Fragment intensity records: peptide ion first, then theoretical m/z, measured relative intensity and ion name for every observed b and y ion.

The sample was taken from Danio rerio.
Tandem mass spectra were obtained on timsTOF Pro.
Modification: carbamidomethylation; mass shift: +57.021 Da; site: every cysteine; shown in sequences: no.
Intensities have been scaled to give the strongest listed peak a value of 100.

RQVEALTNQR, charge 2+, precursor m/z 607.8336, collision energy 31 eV
285.167 75 (b2)
303.178 39 (y2)
384.235 55 (b3)
417.220 48 (y3)
513.278 79 (b4)
518.268 60 (y4)
584.315 49 (b5)
631.352 67 (y5)
697.399 95 (b6)
702.389 65 (y6)
798.447 14 (b7)
831.432 100 (y7)
912.490 27 (b8)
930.500 40 (y8)
1040.548 14 (b9)
1058.559 59 (y9)

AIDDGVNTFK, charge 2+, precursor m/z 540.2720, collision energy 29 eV
294.181 16 (y2)
300.155 20 (b3)
395.229 16 (y3)
415.182 10 (b4)
472.204 9 (b5)
509.272 30 (y4)
608.340 11 (y5)
665.362 29 (y6)
780.389 46 (y7)
786.363 5 (b8)
895.416 100 (y8)
1008.500 2 (y9)

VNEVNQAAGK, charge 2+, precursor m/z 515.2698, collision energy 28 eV
474.267 51 (y5)
588.310 100 (y6)
687.378 42 (y7)
816.421 12 (y8)
930.464 12 (y9)

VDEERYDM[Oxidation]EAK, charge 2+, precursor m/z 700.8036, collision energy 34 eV
218.150 45 (y2)
494.228 13 (y4)
629.289 19 (b5)
772.318 52 (y6)
907.379 100 (b7)
1054.415 55 (b8)
1183.457 57 (b9)
1254.494 13 (b10)

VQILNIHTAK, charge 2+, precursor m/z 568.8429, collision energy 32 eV
228.134 52 (b2)
319.198 59 (y3)
341.218 65 (b3)
454.302 10 (b4)
456.257 59 (y4)
568.345 39 (b5)
569.341 59 (y5)
683.383 9 (y6)
796.468 100 (y7)
818.488 21 (b7)
909.552 40 (y8)
919.536 26 (b8)
1037.610 21 (y9)

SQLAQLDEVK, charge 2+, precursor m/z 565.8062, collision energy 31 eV
216.098 38 (b2)
246.181 32 (y2)
329.182 34 (b3)
375.224 74 (y3)
400.219 39 (b4)
490.251 36 (y4)
528.278 25 (b5)
603.335 44 (y5)
641.362 24 (b6)
731.393 46 (y6)
802.430 100 (y7)
915.515 82 (y8)

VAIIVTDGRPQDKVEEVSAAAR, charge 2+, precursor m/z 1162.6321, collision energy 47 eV
284.197 31 (b3)
574.331 83 (y6)
703.373 31 (y7)
712.424 100 (b7)
925.547 71 (b9)
1059.579 94 (y10)
1265.685 57 (b12)

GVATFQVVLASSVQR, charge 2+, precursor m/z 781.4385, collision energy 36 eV
228.134 54 (b3)
303.178 61 (y2)
476.250 36 (b5)
489.278 86 (y4)
576.310 65 (y5)
604.309 33 (b6)
647.347 83 (y6)
703.377 69 (b7)
760.431 33 (y7)
802.446 18 (b8)
859.500 49 (y8)
958.568 100 (y9)
1086.627 29 (y10)
1233.695 12 (y11)

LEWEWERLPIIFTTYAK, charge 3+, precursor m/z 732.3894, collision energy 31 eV
243.134 43 (b2)
381.213 43 (y3)
429.213 83 (b3)
482.261 11 (y4)
515.243 12 (b7²⁺)
527.303 61 (y9²⁺)
558.256 24 (b4)
571.785 32 (b8²⁺)
583.309 30 (y5)
620.311 50 (b9²⁺)
661.895 83 (y11²⁺)
676.854 46 (b10²⁺)
726.417 52 (y12²⁺)
730.377 45 (y6)
819.456 51 (y13²⁺)
843.461 93 (y7)
857.454 11 (b13²⁺)
883.977 50 (y14²⁺)
977.017 100 (y15²⁺)
1029.479 26 (b7)
1041.538 49 (y16²⁺)
1053.598 29 (y9)

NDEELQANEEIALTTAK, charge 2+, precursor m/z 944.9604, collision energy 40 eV
218.150 65 (y2)
230.077 29 (b2)
319.198 50 (y3)
359.120 41 (b3)
420.245 36 (y4)
488.162 100 (b4)
533.329 40 (y5)
601.246 59 (b5)
604.366 50 (y6)
717.451 15 (y7)
729.305 57 (b6)
800.342 12 (b7)
846.493 48 (y8)
975.536 40 (y9)
1043.428 30 (b9)
1089.579 36 (y10)
1160.616 58 (y11)
1288.674 23 (y12)
1401.758 34 (y13)

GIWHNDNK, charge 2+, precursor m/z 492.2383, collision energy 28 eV
261.156 30 (y2)
376.183 22 (y3)
490.226 100 (y4)
494.251 18 (b4)
608.294 19 (b5)
627.284 82 (y5)
723.321 33 (b6)
813.364 68 (y6)
837.364 17 (b7)
926.448 16 (y7)

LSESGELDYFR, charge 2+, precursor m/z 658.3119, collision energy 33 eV
322.187 39 (y2)
330.166 25 (b3)
417.198 76 (b4)
474.219 21 (b5)
485.251 100 (y3)
600.278 70 (y4)
603.262 11 (b6)
713.362 81 (y5)
831.373 64 (b8)
842.404 54 (y6)
899.426 96 (y7)
986.458 79 (y8)
1115.500 34 (y9)
1202.532 59 (y10)

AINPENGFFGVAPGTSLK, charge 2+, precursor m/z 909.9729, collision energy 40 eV
260.197 45 (y2)
299.171 61 (b3)
347.229 91 (y3)
396.224 89 (b4)
448.277 32 (y4)
505.298 100 (y5)
525.267 56 (b5)
602.351 50 (y6)
639.310 40 (b6)
673.388 41 (y7)
696.331 38 (b7)
772.456 75 (y8)
829.478 23 (y9)
843.400 44 (b8)
976.546 61 (y10)
990.468 43 (b9)
1047.489 56 (b10)
1180.636 39 (y12)
1217.595 32 (b12)
1294.679 10 (y13)

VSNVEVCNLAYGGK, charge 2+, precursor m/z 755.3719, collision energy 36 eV
204.134 68 (y2)
261.156 70 (y3)
301.151 100 (b3)
400.219 44 (b4)
424.219 61 (y4)
495.256 61 (y5)
529.262 39 (b5)
608.340 10 (y6)
628.330 41 (b6)
722.383 18 (y7)
788.361 8 (b7)
882.414 32 (y8)
902.404 18 (b8)
981.482 18 (y9)
1015.488 8 (b9)
1086.525 33 (b10)
1110.525 8 (y10)
1209.593 18 (y11)
1410.668 19 (y13)